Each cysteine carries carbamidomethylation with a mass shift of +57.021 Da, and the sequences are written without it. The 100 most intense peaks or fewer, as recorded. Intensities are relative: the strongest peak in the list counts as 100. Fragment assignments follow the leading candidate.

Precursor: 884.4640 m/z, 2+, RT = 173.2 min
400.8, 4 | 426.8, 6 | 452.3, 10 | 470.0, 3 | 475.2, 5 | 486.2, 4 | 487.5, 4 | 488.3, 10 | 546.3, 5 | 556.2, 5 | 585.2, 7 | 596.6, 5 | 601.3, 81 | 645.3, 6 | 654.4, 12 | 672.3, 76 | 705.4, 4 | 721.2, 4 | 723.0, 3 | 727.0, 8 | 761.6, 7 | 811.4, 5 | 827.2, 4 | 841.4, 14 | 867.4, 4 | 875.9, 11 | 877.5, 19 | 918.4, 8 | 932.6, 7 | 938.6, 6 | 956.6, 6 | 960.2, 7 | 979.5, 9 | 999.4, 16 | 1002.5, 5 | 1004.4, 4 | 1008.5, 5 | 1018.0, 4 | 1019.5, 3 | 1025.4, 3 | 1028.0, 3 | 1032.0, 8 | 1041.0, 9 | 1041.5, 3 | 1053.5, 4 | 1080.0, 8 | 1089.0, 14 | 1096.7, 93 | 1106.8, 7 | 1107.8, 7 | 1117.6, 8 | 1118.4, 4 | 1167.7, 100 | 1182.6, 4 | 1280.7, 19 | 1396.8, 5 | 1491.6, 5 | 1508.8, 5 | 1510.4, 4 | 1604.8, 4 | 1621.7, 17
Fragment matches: 487.5 (y4) | 999.4 (y8) | 1096.7 (y9 +P) | 1167.7 (y10 +A) | 1280.7 (y11 +I) | 761.6 (y14++ +AGL) | 488.3 (b5) | 601.3 (b6 +I) | 672.3 (b7 +A) | 932.6 (b9 +PY) | 1508.8 (b14) | 1621.7 (b15 +I) | 654.4 (b7-H2O) | 1491.6 (b14-NH3) | 1604.8 (b15-NH3) | 1019.5 (a10)
Proposed sequence: DMAGLIAPYDAYNLIK (confidence 0.99)
PTMs: none
Elemental formula: C81H126N18O24S
Theoretical neutral mass: 1766.8913 Da
Error: +12.5 ppm
Matched intensity: 62%
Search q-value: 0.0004
Protein's organism: Desulfococcus multivorans
Observed mass: 1766.913 Da

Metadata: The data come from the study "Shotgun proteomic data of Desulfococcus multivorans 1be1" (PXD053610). The sample analysed here came from Desulfococcus multivorans DSM 2059. Sample details: strain: 1be1 (DSM 2059); material: cells; extract: whole-cell lysate, tryptic digest (soluble proteins, shotgun). Digestion protease: trypsin. Run on Bruker Daltonics amaZon series. Fragment masses are of low resolution, good to about 0.5 m/z.